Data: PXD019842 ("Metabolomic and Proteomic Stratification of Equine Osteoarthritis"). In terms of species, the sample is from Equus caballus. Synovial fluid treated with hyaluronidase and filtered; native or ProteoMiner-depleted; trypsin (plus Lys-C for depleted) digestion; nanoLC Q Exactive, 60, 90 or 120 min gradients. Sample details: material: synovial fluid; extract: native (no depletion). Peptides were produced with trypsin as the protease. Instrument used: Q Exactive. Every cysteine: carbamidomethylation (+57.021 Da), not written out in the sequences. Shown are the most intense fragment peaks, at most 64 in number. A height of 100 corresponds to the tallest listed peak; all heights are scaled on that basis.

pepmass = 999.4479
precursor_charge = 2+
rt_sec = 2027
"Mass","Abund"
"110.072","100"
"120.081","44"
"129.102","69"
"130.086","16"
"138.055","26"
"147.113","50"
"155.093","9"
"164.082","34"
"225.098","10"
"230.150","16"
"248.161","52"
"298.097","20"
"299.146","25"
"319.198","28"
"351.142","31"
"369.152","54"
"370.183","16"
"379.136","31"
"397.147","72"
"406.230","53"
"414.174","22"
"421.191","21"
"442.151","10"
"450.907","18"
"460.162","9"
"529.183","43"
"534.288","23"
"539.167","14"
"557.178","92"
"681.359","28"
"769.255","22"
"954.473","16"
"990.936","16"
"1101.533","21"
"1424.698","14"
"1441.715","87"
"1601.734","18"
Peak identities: {"imm H": 110.072, "b5": 557.178, "y12": 1441.715, "b4": 397.147, "y1-H2O": 129.102, "a4": 369.152, "y4": 406.230, "y2": 248.161, "y1": 147.113, "imm F": 120.081, "a5": 529.183, "b4-H2O": 379.136, "y6": 681.359, "y3": 319.198, "y5": 534.288, "b7": 769.255, "FCL internal": 421.191, "y9": 1101.533, "HC internal": 298.097, "y13": 1601.734, "y2-H2O": 230.150, "y8": 954.473, "precursor-NH3²⁺": 990.936, "y1-NH3": 130.086, "b5-H2O": 539.167, "y12-NH3": 1424.698, "SH internal": 225.098, "GSHC internal": 442.151}
Candidate peptides:
  N[Deamidated]GSHCPDKFCLFQSATK, 95%
Modified residues: deamidation on N1
Molecular formula: C85H128N24O28S2
Theoretical neutral mass: 1996.8771 Da
Precursor error: +2.1 ppm
Intensity explained: 84%
Backbone bonds with an ion: 11 of 16
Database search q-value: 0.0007
Precursor neutral mass: 1996.881 Da